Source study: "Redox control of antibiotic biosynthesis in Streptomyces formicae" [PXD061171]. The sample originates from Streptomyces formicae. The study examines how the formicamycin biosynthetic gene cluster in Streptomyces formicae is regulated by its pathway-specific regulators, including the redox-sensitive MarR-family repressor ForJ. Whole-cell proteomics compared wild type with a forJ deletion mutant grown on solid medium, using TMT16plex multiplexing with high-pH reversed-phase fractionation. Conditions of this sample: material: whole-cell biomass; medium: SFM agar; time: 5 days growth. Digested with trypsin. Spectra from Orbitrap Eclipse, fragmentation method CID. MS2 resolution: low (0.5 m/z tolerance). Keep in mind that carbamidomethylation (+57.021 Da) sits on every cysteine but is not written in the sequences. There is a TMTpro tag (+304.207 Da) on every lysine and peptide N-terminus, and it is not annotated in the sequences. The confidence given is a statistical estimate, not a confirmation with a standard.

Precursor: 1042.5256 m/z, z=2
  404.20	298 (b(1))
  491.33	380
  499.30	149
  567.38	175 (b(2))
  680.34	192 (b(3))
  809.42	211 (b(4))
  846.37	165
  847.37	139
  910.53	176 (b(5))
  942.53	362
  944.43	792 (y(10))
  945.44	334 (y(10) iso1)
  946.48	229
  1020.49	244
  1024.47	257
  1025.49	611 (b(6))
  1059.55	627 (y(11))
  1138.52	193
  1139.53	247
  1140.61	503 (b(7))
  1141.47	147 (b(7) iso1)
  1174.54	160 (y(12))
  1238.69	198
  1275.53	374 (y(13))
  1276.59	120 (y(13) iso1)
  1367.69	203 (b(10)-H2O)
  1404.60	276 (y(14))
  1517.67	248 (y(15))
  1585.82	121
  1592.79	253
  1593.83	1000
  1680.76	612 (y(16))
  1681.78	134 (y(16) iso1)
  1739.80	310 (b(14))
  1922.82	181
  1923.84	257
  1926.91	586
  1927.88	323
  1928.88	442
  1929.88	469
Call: VYLETDDSTGPAADAVR
ID confidence: very high
Mods: only the fixed ones; Formula: C83[13C]7H143N21[15N]2O33; Intensity explained: 51%; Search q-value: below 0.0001; From protein: DUF4097 domain-containing protein (KY5_2565, A0A291Q7X3); Taxon: Streptomyces formicae